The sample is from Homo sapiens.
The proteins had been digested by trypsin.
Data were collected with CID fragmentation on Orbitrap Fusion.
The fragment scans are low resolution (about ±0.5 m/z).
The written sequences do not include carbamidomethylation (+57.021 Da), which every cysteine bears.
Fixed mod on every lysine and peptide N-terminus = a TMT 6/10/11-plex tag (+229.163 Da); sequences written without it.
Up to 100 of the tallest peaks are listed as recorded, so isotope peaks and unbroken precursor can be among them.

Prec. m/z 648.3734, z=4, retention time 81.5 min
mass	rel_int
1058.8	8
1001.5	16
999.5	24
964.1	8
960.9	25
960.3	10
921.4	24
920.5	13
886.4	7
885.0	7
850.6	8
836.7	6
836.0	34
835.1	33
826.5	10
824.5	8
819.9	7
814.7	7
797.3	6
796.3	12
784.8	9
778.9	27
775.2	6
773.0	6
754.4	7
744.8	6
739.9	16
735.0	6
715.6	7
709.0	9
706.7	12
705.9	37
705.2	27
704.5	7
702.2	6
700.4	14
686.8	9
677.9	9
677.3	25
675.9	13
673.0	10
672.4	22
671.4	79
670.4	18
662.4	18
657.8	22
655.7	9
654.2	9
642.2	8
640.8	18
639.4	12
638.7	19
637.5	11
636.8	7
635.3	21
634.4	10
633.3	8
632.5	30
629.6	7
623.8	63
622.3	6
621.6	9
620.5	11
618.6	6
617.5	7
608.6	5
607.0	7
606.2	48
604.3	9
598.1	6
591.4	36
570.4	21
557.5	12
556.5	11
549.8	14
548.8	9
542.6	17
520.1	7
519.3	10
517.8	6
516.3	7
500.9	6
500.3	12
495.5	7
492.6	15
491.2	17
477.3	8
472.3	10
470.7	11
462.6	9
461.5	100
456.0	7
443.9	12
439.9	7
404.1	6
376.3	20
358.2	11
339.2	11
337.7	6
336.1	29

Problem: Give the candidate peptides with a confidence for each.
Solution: IQVTPPGFQLVFLPFADDK [99%]

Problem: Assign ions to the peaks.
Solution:
  358.2 y1-H2O
  376.3 y1
  461.5 y6++
  491.2 y2
  517.8 y7++
  570.4 b3
  591.4 y8++
  606.2 y3
  640.8 y9++
  671.4 b4
  672.4 b4 M+1
  677.3 y4
  778.9 b12++
  824.5 y5
  835.1 y12++
  836.0 b13++
  921.4 y6
  960.9 y15++

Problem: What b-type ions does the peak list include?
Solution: b3, b4, b12 and b13.

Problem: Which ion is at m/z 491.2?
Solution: Peak at m/z 491.2, assigned y2: the last 2 residues (DK), charge 1+.